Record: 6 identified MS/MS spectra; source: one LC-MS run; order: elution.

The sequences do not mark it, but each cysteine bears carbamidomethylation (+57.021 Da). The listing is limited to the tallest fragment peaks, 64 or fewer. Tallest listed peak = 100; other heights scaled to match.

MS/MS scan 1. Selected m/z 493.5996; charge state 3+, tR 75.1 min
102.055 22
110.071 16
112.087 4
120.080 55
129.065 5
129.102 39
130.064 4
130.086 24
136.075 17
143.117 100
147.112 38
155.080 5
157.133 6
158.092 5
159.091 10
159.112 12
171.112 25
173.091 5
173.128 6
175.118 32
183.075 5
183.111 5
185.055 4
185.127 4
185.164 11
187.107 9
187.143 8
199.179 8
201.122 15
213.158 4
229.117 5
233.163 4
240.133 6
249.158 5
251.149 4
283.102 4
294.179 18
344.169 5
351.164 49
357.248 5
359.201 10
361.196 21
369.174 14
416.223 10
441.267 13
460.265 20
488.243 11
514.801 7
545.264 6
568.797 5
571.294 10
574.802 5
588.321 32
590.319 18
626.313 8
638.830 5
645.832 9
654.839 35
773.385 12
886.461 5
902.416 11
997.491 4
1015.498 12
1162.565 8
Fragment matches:
  147.11 y1
  294.18 y2
  590.32 y10++
  654.84 y11++
  171.11 b2
  129.10 y1-H2O
  130.09 y1-NH3
  645.83 y11-H2O++
  369.17 b4-H2O
  143.12 a2
  102.06 immonium E
  112.09 immonium R-NH3
  120.08 immonium F
Suggested sequence: AVESSALREELFK 90%
Chemical formula: C65H107N17O22
Precursor mass error: -0.5 ppm
Measured neutral mass: 1477.777 Da
Order not shown by the fragments: A1-V2, S4-L11

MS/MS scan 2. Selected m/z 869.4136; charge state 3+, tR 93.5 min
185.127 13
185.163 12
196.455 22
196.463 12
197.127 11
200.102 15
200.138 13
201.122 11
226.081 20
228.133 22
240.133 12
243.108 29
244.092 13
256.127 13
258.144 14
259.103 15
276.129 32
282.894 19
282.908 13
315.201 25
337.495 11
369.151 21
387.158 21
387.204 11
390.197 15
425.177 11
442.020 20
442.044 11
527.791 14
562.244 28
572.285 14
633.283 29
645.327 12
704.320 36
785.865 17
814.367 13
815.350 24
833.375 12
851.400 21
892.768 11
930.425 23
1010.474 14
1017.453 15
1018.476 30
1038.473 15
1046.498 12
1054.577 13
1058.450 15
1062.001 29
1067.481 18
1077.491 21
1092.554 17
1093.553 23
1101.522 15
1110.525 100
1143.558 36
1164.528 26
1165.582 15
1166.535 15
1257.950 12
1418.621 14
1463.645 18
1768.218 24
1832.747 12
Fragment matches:
  390.20 y3
  562.24 y5
  633.28 y6
  704.32 y7
  1046.50 y10
  1143.56 y11
  572.29 y11++
  1018.48 y18++
  1062.00 y19++
  1110.53 y20++
  259.10 b3
  387.16 b4
  1463.65 b13
  814.37 y8-H2O
  815.35 y8-NH3
  1101.52 y20-H2O++
  369.15 b4-H2O
  1164.53 b22-NH3++
  200.10 AAG internal
  244.09 AGD internal
Suggested sequence: GSNQPSPFSREEFPTLQAAGDQDK 90%
Chemical formula: C111H168N32O41
Precursor mass error: +5.6 ppm
Measured neutral mass: 2605.219 Da
Order not shown by the fragments: G1-N3, P7-F13, T15-Q17, G20-D21, Q22-K24

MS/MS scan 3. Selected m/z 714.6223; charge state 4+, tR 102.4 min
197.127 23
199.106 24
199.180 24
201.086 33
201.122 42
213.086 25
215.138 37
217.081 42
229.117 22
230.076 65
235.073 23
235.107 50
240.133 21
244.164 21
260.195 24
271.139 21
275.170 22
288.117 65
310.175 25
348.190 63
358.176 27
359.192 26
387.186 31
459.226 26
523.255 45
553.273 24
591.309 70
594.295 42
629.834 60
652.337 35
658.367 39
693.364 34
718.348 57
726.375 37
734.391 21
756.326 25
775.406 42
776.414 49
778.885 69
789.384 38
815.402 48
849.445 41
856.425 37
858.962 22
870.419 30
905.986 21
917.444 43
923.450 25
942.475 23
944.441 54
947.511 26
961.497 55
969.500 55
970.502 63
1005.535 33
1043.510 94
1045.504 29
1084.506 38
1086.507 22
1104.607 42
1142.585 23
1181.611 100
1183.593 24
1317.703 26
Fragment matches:
  260.20 y2
  1181.61 y10
  591.31 y10++
  726.38 y13++
  849.45 y15++
  905.99 y16++
  718.35 b6
  789.38 b7
  917.44 b8
  459.23 b8++
  1045.50 b9
  523.26 b9++
  1183.59 b21++
  961.50 y17-NH3++
  271.14 VGN internal
  359.19 KTE internal
Suggested sequence: VSRYPDAQQLFVGNVPHDVDKTELK 90%
Chemical formula: C127H199N35O40
Precursor mass error: -0.4 ppm
Measured neutral mass: 2854.460 Da
Order not shown by the fragments: V1-D6, F11-V12, G13-V15, P16-K21, T22-E23, L24-K25
Probably co-isolated: YREVQVPDGGWYVYQQR, 3+, precursor 715.01. Ions: y4 594.30, y5 693.36, b6 775.41, y6 856.43

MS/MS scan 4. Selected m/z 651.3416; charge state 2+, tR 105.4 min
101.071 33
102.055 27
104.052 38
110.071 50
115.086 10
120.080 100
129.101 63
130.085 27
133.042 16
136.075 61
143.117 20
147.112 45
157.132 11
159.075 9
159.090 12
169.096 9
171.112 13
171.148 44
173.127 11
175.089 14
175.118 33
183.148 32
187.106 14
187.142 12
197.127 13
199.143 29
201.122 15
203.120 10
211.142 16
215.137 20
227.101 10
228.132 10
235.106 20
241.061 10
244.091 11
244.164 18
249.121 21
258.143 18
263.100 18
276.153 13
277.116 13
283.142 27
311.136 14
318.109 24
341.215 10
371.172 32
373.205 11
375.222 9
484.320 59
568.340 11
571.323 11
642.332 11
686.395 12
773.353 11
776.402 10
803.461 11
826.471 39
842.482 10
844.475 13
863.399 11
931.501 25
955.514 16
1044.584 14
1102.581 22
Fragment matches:
  147.11 y1
  276.15 y2
  375.22 y3
  844.48 y7
  931.50 y8
  1044.58 y9
  571.32 y10++
  371.17 b3
  129.10 y1-H2O
  130.09 y1-NH3
  258.14 y2-H2O
  133.04 a1
  642.33 prec-H2O++
  101.07 immonium Q
  102.06 immonium E
Suggested sequence: CPLSLQDLVEK 99%
Chemical formula: C56H96N14O19S
Precursor mass error: -0.8 ppm
Measured neutral mass: 1300.669 Da
Order not shown by the fragments: L5-L8

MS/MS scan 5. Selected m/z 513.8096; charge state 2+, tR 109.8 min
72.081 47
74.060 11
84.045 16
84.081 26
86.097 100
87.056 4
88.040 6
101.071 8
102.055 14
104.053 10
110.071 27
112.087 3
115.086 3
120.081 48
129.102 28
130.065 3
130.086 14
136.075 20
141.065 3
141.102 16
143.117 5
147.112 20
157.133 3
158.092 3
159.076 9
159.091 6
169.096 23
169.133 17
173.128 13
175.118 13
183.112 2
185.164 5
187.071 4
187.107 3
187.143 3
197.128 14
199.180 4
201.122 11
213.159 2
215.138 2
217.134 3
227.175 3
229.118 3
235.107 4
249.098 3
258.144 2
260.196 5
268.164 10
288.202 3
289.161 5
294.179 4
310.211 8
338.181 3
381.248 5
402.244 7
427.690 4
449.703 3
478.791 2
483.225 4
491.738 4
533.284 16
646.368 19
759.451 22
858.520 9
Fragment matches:
  175.12 y1
  289.16 y3
  402.24 y4
  533.28 y5
  646.37 y6
  759.45 y7
  858.52 y8
  169.10 b2
  268.16 b3
  381.25 b4
  158.09 y1-NH3
  141.10 a2
  169.13 PV-CO internal
  185.16 VL-CO internal
  197.13 PV internal
  199.18 LL-CO internal
  213.16 VL internal
  227.18 LL internal
  310.21 PVL internal
  72.08 immonium V
  86.10 immonium L/I
  104.05 immonium M
  112.09 immonium R-NH3
Suggested sequence: APVLLMLGGR 99%
Chemical formula: C46H83N13O11S
Precursor mass error: -0.9 ppm
Measured neutral mass: 1025.605 Da
Order not shown by the fragments: A1-P2

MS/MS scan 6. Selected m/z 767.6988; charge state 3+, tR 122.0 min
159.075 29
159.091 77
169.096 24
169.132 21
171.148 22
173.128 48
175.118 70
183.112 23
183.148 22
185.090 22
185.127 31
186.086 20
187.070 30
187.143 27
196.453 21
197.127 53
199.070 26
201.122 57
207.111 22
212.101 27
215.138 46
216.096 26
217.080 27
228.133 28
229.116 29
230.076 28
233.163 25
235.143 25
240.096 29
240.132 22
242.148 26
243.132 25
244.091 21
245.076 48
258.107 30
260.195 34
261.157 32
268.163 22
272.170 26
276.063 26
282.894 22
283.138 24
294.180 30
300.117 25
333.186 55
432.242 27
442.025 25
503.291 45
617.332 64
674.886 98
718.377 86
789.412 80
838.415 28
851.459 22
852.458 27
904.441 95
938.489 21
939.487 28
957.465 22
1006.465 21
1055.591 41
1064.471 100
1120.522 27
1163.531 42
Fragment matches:
  175.12 y1
  333.19 y3
  503.29 y5
  617.33 y6
  718.38 y7
  789.41 y8
  904.44 y9
  1064.47 y10
  1163.53 y11
  957.47 b10-H2O
  1120.52 b11-H2O
  228.13 GIG internal
  242.15 LAG internal
Suggested sequence: GPVTYDLAGTYVCDATNGIGTR 90%
Chemical formula: C98H153N27O35S
Precursor mass error: +0.1 ppm
Measured neutral mass: 2300.075 Da
Order not shown by the fragments: G1-Y11, G18-I19, G20-T21

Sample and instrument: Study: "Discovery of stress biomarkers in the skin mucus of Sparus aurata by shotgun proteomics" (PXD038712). Sample from Sparus aurata. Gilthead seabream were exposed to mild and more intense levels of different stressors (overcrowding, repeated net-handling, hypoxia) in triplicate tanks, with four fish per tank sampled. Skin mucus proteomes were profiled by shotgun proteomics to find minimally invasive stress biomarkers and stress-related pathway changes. Experimental condition: material: skin mucus; treatment: hypoxia. The sample was digested using trypsin. The experiment used Q Exactive as its mass spectrometer.